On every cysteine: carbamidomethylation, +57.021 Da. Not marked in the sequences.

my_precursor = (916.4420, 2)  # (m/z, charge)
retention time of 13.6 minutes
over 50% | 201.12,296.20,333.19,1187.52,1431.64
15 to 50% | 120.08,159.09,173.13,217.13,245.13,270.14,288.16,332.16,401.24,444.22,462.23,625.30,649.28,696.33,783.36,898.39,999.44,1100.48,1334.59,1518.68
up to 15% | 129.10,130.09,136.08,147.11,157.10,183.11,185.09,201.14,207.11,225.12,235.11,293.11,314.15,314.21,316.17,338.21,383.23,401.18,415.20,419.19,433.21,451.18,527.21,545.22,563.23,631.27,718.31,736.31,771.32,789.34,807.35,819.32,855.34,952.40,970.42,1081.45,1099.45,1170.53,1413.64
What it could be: {"ISLSPFSTTDSAYEWK": 0.99}
Modified residues: none
Calculated monoisotopic mass: 1830.8676 Da
Mass error: +1.0 ppm
Intensity explained: 90%
Backbone bonds with an ion: 14 of 15
Order not shown by the fragments: I1-S2
Matched peaks:
imm(F)	120.08
y_1-H2O	129.10
y_1-NH3	130.09
imm(Y)	136.08
y_1	147.11
int. SP-CO	157.10
imm(W)	159.09
a_2	173.13
b_2-H2O	183.11
int. SP	185.09
b_2	201.12
int. FS-CO	207.11
int. PF-CO	217.13
int. FS	235.11
int. PF	245.13
int. SLS-H2O	270.14
int. SLS	288.16
int. YE	293.11
b_3-H2O	296.20
int. SPF-H2O	314.15
b_3	314.21
y_2-NH3	316.17
int. SPF	332.16
y_2	333.19
b_4-H2O	383.23
b_4	401.24
int. SPFS	419.19
int. PFST	433.21
y_3-H2O	444.22
int. SAYE	451.18
y_3	462.23
y_4	625.30
int. PFSTTD	649.28
y_5	696.33
y_6	783.36
y_7	898.39
y_8	999.44
y_9	1100.48
y_10	1187.52
y_11	1334.59
y_12-H2O	1413.64
y_12	1431.64
y_13	1518.68

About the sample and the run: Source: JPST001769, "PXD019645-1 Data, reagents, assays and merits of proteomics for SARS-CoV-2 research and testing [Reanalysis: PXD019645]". The proteins were cleaved with trypsin. The measurements were made on Orbitrap Fusion Lumos.